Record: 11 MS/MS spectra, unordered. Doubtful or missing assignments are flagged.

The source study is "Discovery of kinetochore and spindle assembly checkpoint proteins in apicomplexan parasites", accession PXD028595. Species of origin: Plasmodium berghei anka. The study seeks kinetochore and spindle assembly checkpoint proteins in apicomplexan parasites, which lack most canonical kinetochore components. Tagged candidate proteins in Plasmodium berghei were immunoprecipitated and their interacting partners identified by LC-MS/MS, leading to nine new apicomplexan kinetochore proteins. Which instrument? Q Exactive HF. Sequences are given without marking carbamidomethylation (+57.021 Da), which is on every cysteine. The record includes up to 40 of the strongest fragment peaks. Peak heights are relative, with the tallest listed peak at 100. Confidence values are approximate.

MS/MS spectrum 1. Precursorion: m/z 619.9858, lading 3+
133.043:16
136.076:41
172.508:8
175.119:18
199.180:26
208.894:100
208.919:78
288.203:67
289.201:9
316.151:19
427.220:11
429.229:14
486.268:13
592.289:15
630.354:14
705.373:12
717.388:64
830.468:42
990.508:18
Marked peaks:
288.203: y2
717.388: y6
830.468: y7
136.076: immonium Y
199.180: a2
316.151: ISD internal
990.508: y8
175.119: y1
133.043: immonium C(cam)
630.354: y5
429.229: b4
705.373: b6
289.201: y2 iso1
Interpretation: IISDLYYCISNLDIR
Estimated probability: 99%
Modifications: only the fixed ones
Measured neutral mass: 1856.936 Da
Stretches of unproven order: I1-D4, L5-Y6, N11-D13

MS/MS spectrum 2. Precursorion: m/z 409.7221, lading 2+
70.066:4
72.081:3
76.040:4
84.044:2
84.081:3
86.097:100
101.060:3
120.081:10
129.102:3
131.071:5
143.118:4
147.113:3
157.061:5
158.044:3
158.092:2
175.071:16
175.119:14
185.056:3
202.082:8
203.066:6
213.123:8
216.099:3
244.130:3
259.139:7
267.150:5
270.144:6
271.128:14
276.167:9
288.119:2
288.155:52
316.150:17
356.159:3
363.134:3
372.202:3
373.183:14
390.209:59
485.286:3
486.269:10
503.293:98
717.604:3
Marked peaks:
86.097: immonium L/I
503.293: y4
390.209: y3
288.155: a3
316.150: b3
175.071: SN(deam)-CO internal
175.119: y1
373.183: y3-NH3
486.269: y4-NH3
203.066: SN(deam) internal
185.056: SN(deam)-H2O internal
485.286: y4-H2O
216.099: SQ internal
372.202: y3-H2O
84.044: immonium Q-NH3
158.092: y1-NH3
Interpretation: ISN(deam)LSQR
Estimated probability: 95%
Modifications: deamidation on N3
Measured neutral mass: 817.430 Da
Stretches of unproven order: I1-N3, S5-Q6

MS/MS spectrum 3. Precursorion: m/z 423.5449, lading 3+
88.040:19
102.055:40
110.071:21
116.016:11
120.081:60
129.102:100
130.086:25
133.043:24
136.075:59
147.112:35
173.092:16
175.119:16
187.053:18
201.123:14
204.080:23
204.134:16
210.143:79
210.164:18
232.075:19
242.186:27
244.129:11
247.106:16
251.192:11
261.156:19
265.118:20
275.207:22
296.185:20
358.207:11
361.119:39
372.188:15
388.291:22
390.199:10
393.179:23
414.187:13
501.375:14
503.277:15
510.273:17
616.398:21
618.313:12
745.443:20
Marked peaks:
129.102: y1-H2O
136.075: immonium Y
102.055: immonium E
361.119: b3
147.112: y1
130.086: y1-NH3
133.043: a1
204.080: a2
275.207: y2
388.291: y3
616.398: y5
745.443: y6
232.075: b2
88.040: immonium D
510.273: y8-H2O^2
501.375: y4
251.192: y4^2
Interpretation: CAEYEDLLKK
Estimated probability: 99%
Modifications: only the fixed ones
Measured neutral mass: 1267.613 Da
Stretches of unproven order: C1-A2

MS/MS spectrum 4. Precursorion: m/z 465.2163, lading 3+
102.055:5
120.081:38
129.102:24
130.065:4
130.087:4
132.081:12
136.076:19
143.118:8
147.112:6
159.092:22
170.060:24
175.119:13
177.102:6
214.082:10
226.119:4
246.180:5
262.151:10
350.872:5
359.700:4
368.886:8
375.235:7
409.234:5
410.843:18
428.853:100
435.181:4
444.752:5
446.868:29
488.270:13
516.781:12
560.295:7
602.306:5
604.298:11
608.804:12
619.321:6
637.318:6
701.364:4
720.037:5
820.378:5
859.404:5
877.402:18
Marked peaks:
159.092: immonium W
877.402: y8
175.119: y1
604.298: y5
262.151: y2
375.235: y3
102.055: immonium E
820.378: y7
Interpretation: WSDKGSENN(deam)LSR
Estimated probability: 60%
Close rivals: WSDKGSEN(deam)NLSR [40%]
The site of the modification is ambiguous.
Measured neutral mass: 1392.627 Da

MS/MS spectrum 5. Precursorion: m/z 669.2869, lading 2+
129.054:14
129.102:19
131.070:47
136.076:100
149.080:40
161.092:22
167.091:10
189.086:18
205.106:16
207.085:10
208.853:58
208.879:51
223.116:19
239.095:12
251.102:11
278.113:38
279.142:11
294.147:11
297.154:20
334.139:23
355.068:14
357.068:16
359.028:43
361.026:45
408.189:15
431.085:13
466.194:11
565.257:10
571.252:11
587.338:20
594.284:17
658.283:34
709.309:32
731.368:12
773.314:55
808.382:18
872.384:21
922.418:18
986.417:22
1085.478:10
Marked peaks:
136.076: immonium Y
773.314: y6
658.283: y5
709.309: y6-CH4SO
334.139: b3-H2O
161.092: a2
986.417: y8
872.384: y7
129.102: y1-H2O
808.382: y7-CH4SO
189.086: b2
922.418: y8-CH4SO
594.284: y5-CH4SO
408.189: y3
571.252: y4
466.194: b4
294.147: y2
1085.478: y9-CH4SO
565.257: b5
Interpretation: TSYNVDSYNM(ox)K
Estimated probability: 99%
Modifications: oxidation on M10
Measured neutral mass: 1336.559 Da
Stretches of unproven order: T1-S2, M10-K11

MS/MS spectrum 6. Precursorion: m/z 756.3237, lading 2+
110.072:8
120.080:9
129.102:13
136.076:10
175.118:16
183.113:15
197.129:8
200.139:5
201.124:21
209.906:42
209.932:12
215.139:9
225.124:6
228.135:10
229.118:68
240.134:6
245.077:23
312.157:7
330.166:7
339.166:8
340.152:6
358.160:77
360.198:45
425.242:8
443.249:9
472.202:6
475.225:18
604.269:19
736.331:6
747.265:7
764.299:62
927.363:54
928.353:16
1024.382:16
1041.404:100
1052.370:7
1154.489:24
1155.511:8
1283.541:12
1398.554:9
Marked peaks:
1041.404: y8
358.160: b3
229.118: b2
764.299: y6
927.363: y7
360.198: y3
1154.489: y9
245.077: DE internal
201.124: a2
604.269: y5
475.225: y4
175.118: y1
928.353: y7 iso1
1024.382: y8-NH3
1283.541: y10
136.076: immonium Y
228.135: IN internal
1398.554: y11
1155.511: y9 iso1
747.265: y6-NH3
330.166: a3
340.152: b3-H2O
472.202: DEIN internal
200.139: IN-CO internal
Interpretation: IDEINYCEN(deam)GQR
Estimated probability: 98%
Modifications: deamidation on N9
Measured neutral mass: 1510.633 Da
Stretches of unproven order: G10-Q11

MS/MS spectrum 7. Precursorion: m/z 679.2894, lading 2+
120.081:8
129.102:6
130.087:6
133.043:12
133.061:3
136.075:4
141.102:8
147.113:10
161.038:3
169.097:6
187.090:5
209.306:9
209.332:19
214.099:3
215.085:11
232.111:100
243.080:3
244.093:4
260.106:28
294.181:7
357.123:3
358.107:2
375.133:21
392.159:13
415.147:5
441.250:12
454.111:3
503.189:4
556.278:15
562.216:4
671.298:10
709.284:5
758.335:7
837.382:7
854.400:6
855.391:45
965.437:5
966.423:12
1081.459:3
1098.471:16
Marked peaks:
232.111: a2
855.391: y7
260.106: b2
375.133: b3
1098.471: y9
556.278: y4
441.250: y3
133.043: a1
966.423: y8-NH3
671.298: y5
147.113: y1
120.081: immonium F
294.181: y2
837.382: y7-H2O
758.335: y6
129.102: y1-H2O
130.087: y1-NH3
965.437: y8-H2O
415.147: PSN(deam)D internal
709.284: PSN(deam)DFF internal
244.093: DQ internal
562.216: PSN(deam)DF internal
503.189: b4
357.123: b3-H2O
Interpretation: CVDQPSN(deam)DFFK
Estimated probability: 99%
Modifications: deamidation on N7
Measured neutral mass: 1356.564 Da
Stretches of unproven order: C1-V2

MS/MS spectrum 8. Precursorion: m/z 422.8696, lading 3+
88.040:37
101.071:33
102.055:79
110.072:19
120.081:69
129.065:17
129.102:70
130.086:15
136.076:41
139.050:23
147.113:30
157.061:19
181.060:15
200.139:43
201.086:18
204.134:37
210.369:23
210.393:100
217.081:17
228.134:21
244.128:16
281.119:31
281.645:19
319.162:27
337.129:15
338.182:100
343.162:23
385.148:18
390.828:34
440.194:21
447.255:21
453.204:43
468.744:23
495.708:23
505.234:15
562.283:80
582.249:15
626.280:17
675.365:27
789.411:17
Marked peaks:
562.283: y5
102.055: immonium E
129.102: y1-H2O
120.081: immonium F
204.134: y2
88.040: immonium D
147.113: y1
675.365: y6
319.162: y3
468.744: y8^2
343.162: NIN(deam) internal
447.255: y4
281.645: y5^2
789.411: y7
130.086: y1-NH3
Interpretation: NSEFNIN(deam)KDGK
Estimated probability: 99%
Modifications: deamidation on N7
Measured neutral mass: 1265.587 Da
Stretches of unproven order: N1-E3

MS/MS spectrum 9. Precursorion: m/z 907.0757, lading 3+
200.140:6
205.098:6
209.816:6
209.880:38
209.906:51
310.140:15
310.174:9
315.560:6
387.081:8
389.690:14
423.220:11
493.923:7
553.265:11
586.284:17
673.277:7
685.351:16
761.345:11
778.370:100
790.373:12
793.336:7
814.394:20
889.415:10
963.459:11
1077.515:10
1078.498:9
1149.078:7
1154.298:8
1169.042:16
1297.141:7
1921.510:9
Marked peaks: no assignments
Interpretation: not identified
Measured neutral mass: 2718.205 Da

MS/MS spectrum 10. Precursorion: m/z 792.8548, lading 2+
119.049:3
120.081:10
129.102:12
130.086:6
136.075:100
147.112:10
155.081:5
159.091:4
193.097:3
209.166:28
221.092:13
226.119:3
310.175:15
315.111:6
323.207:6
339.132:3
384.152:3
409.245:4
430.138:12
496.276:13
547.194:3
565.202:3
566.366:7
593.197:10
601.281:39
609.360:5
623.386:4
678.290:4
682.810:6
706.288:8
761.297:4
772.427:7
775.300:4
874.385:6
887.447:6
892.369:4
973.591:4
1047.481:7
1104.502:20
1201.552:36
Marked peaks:
136.075: immonium Y
601.281: y10^2
1201.552: y10
1104.502: y9
310.175: y2
221.092: b2
496.276: y4
129.102: y1-H2O
430.138: PGCD internal
147.112: y1
593.197: PGCDY internal
706.288: PGCDYI internal
772.427: y6
1047.481: y8
682.810: y11^2
130.086: y1-NH3
887.447: y7
315.111: PGC internal
609.360: y5
155.081: PG internal
409.245: y3
384.152: b3
193.097: a2
Interpretation: YGYPGCDYISVYK
Estimated probability: 99%
Modifications: only the fixed ones
Measured neutral mass: 1583.695 Da
Stretches of unproven order: Y1-G2

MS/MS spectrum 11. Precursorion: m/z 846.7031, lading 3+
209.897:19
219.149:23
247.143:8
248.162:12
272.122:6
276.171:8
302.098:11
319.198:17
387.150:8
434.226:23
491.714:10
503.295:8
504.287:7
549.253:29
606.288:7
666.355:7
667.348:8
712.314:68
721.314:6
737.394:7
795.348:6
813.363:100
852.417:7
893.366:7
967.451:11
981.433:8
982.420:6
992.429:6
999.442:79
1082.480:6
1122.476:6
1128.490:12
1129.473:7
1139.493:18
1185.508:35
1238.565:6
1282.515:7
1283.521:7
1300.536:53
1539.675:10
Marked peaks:
813.363: y7
999.442: y8
712.314: y6
1300.536: y11
1185.508: y10
549.253: y5
434.226: y4
219.149: a2
1139.493: b10
319.198: y3
1128.490: y9
248.162: y2
302.098: AN(deam)D internal
967.451: b8
491.714: y8-NH3^2
1539.675: b14
503.295: b4
276.171: FK internal
981.433: y8-H2O
247.143: b2
387.150: DN(deam)GV internal
666.355: b5
1283.521: y11-NH3
1282.515: y11-H2O
737.394: b6
852.417: b7
272.122: N(deam)GV internal
1238.565: b11
982.420: y8-NH3
1122.476: b10-NH3
1082.480: b9
795.348: y7-H2O
Interpretation: VFKQYAN(deam)DN(deam)GVDGEWTYDDATK
Estimated probability: 90%
Close rivals: VFKQ(deam)YANDN(deam)GVDGEWTYDDATK [10%]
The site of the modification is ambiguous.
Modifications: deamidation on N7 and deamidation on N9
Measured neutral mass: 2537.087 Da
Stretches of unproven order: V1-F2, K3-Q4, T21-K22